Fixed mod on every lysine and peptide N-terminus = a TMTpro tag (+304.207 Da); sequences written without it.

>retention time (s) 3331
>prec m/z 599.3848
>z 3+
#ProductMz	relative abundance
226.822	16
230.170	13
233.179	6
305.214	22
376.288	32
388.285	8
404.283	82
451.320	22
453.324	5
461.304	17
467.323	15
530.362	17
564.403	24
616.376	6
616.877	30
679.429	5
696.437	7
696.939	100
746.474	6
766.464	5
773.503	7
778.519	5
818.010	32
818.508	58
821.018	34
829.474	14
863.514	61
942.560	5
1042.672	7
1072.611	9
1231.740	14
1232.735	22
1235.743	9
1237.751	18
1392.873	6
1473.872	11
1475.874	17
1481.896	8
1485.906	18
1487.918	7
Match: VPKPSDIK [0.99]
PTMs: only the fixed ones
Theoretical neutral mass: 1795.1389 Da
Error: -3.5 ppm
Share of listed intensity explained: 55%
Backbone bonds with an ion: 6 of 7
Source protein: ATP-dependent Clp protease ATP-binding subunit ClpX (clpX, Q6MH12)
Taxon: Bdellovibrio bacteriovorus
Neutral mass: 1795.133 Da
Stretches of unproven order: P2-K3
Fragment assignments: 451.32 is y1 | 564.40 is y2 | 679.43 is y3 | 766.46 is y4 | 863.51 is y5 | 1392.87 is y7 | 696.94 is y7++ | 404.28 is b1 | 467.32 is b3++ | 616.88 is b6++ | 376.29 is a1 | 530.36 is internal PK | 829.47 is internal PKPSD | 942.56 is internal PKPSDI | 305.21 is intact tag

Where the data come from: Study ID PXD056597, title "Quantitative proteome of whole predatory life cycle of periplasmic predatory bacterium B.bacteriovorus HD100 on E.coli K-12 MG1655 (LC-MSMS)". organism=Bdellovibrio bacteriovorus HD100. Conditions of this sample: strain: HD100 and K-12 MG1655; material: cell pellet; genotype: wild type; medium: Ca/HEPES buffer. Digested with trypsin. Source instrument: Orbitrap Fusion Lumos.